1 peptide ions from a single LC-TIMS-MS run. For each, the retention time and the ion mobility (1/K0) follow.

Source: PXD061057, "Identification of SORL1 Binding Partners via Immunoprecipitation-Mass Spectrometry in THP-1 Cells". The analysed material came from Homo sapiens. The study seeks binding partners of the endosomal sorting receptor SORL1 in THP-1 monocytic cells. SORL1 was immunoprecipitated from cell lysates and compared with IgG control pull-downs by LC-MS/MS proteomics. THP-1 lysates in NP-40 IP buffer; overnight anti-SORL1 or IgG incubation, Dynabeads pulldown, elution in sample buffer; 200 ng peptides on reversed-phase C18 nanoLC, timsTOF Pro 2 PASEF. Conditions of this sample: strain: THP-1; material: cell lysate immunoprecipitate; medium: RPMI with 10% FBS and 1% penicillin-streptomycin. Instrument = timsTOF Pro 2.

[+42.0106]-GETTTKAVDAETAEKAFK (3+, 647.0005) RT 28.3 min; 1/K0 = 0.885